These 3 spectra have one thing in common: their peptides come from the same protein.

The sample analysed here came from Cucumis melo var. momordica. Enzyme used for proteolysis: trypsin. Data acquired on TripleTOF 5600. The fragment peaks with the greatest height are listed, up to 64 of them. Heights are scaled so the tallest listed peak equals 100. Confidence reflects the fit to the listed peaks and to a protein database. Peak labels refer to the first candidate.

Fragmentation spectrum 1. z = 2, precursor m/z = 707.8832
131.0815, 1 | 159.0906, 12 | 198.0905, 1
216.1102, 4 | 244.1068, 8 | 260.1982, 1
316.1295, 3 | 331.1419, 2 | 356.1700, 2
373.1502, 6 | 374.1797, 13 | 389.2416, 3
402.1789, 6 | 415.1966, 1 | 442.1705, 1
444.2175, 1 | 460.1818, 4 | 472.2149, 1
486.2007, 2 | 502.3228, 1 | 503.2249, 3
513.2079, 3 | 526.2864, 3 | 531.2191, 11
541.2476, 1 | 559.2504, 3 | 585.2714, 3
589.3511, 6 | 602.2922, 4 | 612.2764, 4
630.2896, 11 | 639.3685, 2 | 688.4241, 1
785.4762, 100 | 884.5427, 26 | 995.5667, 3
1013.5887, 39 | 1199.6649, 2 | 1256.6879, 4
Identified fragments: 131.0815 a2+ | 159.0906 imm(W) | 244.1068 internal GW | 260.1982 y2+ | 316.1295 internal WE | 331.1419 internal SGW | 373.1502 internal GWE | 374.1797 a4+ | 389.2416 y3+ | 402.1789 b4+ | 415.1966 internal WEV | 460.1818 internal SGWE | 502.3228 y4+ | 503.2249 a5+ | 513.2079 b5-H2O+ | 526.2864 internal PVSIE | 531.2191 b5+ | 589.3511 y5+ | 602.2922 a6+ | 612.2764 b6-H2O+ | 630.2896 b6+ | 639.3685 internal PVSIEL | 688.4241 y6+ | 785.4762 y7+ | 884.5427 y8+ | 995.5667 y9-H2O+ | 1013.5887 y9+ | 1199.6649 y10+ | 1256.6879 y11+
Best candidate: ASGWEVPVSIELK
P(correct): 99%

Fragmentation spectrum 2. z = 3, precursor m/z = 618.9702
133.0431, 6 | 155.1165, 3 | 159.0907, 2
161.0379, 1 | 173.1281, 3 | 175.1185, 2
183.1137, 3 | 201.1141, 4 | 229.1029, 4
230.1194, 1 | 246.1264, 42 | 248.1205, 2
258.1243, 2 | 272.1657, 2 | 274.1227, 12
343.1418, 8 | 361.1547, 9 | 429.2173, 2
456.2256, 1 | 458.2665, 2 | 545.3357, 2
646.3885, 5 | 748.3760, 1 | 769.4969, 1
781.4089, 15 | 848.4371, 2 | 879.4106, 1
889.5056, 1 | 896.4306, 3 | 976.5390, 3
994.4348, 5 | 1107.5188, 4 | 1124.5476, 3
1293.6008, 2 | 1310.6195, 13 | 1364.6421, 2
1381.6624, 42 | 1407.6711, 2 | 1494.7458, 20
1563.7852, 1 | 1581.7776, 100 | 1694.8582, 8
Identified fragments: 133.0431 a1+ | 159.0907 imm(W) | 175.1185 y1+ | 246.1264 a2+ | 258.1243 internal AW | 274.1227 b2+ | 343.1418 b3-H2O+ | 361.1547 b3+ | 456.2256 b4-H2O+ | 781.4089 y5+ | 879.4106 y6-NH3+ | 896.4306 y6+ | 994.4348 y7-NH3+ | 1107.5188 y8-NH3+ | 1124.5476 y8+ | 1293.6008 y9-NH3+ | 1310.6195 y9+ | 1364.6421 y10-NH3+ | 1381.6624 y10+ | 1494.7458 y11+ | 1581.7776 y12+ | 1694.8582 y13+
Best candidate: C(+57.02)LSIAWIDDTRYWR
P(correct): 99%

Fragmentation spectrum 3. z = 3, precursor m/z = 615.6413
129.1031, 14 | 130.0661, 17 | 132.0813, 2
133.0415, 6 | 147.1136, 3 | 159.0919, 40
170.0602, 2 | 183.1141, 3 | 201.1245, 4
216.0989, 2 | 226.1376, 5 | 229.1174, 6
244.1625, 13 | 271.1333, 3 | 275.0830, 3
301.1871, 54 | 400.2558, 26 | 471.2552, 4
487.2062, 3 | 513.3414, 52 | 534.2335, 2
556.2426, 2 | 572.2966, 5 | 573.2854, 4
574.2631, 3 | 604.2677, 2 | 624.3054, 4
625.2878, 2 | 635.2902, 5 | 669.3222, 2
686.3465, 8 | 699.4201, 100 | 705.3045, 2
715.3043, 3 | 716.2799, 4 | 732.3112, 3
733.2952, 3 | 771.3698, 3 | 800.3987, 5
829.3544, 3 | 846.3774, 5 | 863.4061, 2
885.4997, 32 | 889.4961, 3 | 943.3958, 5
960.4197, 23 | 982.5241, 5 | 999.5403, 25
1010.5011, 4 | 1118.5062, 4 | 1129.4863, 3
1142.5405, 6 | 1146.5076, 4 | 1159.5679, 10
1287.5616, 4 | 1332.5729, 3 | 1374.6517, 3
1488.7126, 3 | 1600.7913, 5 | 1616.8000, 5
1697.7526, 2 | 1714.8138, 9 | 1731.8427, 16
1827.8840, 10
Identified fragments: 129.1031 y1-H2O+ | 133.0415 imm(C(cam)) | 147.1136 y1+ | 159.0919 imm(W) | 201.1245 a2+ | 216.0989 internal NT | 229.1174 b2+ | 244.1625 y2+ | 275.0830 internal NC(+57.02) | 301.1871 y3+ | 400.2558 y4+ | 471.2552 b4+ | 487.2062 internal NWW | 513.3414 y5+ | 572.2966 b5+ | 669.3222 b6-NH3+ | 686.3465 b6+ | 699.4201 y6+ | 800.3987 y13-NH3++ | 829.3544 b7-NH3+ | 846.3774 b7+ | 885.4997 y7+ | 943.3958 b8-NH3+ | 960.4197 b8+ | 982.5241 y8-NH3+ | 999.5403 y8+ | 1118.5062 a9+ | 1129.4863 b9-NH3+ | 1142.5405 y9-NH3+ | 1146.5076 b9+ | 1159.5679 y9+ | 1332.5729 b10+ | 1374.6517 y11+ | 1488.7126 y12+ | 1616.8000 y13+ | 1714.8138 y14-NH3+ | 1731.8427 y14+
Best candidate: LDKNTNC(+57.02)NWWLVGPK
P(correct): 99%

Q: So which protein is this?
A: Protein PHLOEM PROTEIN 2-LIKE A1-like (E5676_scaffold13G002890, A0A5D3C6S9).

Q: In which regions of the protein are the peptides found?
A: LDKNTNCNWWLVGPK (48-62), CLSIAWIDDTRYWR (63-76), ASGWEVPVSIELK (127-139).

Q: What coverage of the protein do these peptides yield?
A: Coverage: 42 of 211 residues, 20%.